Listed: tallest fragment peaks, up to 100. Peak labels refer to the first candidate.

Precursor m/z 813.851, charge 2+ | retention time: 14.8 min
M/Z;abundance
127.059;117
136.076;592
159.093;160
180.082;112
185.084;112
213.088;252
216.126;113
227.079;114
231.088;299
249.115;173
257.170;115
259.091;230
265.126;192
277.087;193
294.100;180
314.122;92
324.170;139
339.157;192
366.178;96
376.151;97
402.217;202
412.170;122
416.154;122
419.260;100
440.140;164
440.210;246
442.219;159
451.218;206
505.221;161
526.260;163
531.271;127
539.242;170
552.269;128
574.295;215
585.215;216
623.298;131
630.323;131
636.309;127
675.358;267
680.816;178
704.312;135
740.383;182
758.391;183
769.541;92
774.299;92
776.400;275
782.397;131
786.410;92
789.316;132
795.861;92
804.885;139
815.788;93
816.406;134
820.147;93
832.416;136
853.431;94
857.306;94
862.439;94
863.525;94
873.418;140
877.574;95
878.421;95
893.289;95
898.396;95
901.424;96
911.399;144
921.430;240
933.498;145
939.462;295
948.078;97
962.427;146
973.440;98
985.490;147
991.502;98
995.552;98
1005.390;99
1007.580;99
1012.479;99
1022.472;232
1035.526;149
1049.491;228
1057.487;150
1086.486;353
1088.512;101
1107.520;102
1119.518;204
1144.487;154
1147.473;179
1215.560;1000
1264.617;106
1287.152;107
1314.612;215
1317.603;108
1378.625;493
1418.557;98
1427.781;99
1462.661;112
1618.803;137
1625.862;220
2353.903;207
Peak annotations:
imm(Y)	136.08
imm(W)	159.09
b2	216.13
y2	249.12
b3	402.22
y3	412.17
b5	574.30
b6	675.36
b11-H2O++	680.82
b7-H2O	758.39
b7	776.40
parent-H2O++	804.89
b8-H2O	921.43
b8	939.46
b9	1086.49
b10	1215.56
b11-CH4SO	1314.61
b11	1378.63
Proposed sequence: KSWTATTYM(ox)EYET
ID confidence: firm
Other candidates: n/a
Modified residues: oxidation on M9 | Formula: C72H103N15O26S | Share of listed intensity explained: 32% | Bond coverage: 9 of 12 | From protein: Dipeptidyl peptidase 1 (CTSC, P53634) | Residues whose order the peaks leave open: K1-S2, T4-A5, E12-T13

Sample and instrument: The sample originates from Homo sapiens. Recorded for this sample: run type: fraction series; strain: IHW09093; material: HLA-homozygous B lymphoblastoid cells; medium: RPMI with 15% fetal bovine serum and sodium pyruvate; extract: HLA-DQ-bound peptides (SPVL3 antibody affinity eluate); fraction: RP-HPLC fraction 21. The peptides were not produced by a protease digestion step. Measured on TripleTOF 5600.